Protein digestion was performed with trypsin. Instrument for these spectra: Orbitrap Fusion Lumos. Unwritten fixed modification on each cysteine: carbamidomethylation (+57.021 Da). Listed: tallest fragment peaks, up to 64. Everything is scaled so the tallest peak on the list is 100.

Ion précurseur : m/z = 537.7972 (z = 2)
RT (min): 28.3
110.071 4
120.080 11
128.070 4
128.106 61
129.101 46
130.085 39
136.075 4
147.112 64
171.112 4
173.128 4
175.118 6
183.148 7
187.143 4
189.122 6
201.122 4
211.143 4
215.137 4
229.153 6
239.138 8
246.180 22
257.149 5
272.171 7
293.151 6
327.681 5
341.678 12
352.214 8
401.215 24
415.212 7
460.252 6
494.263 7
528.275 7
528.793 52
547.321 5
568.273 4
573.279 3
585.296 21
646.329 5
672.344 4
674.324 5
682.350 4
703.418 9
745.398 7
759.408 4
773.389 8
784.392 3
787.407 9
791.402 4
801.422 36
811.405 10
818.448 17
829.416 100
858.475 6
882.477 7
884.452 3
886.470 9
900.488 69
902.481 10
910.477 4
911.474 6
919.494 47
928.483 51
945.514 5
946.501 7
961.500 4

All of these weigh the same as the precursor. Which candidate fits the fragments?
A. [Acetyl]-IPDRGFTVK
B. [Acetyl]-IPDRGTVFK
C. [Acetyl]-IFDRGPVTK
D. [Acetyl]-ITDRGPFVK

The answer is D, [Acetyl]-ITDRGPFVK. Per candidate, the matched b and y ions number 7 for A, 6 for B, 4 for C and 17 for D.

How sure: 0.85
Fragment annotation: 120.080 = F immonium | 128.106 = a1 | 129.101 = y1-H2O | 130.085 = y1-NH3 | 147.112 = y1 | 229.153 = a2 | 239.138 = b2-H2O | 246.180 = y2 | 257.149 = b2 | 293.151 = b5^2 | 341.678 = b6^2 | 352.214 = y6^2 | 401.215 = y7-NH3^2 | 415.212 = b7^2 | 460.252 = y8^2 | 528.275 = b4 | 528.793 = parent-H2O^2 | 547.321 = y5 | 568.273 = b5-NH3 | 585.296 = b5 | 682.350 = b6 | 703.418 = y6 | 801.422 = y7-NH3 | 811.405 = b7-H2O | 818.448 = y7 | 829.416 = b7 | 900.488 = a8 | 910.477 = b8-H2O | 919.494 = y8 | 928.483 = b8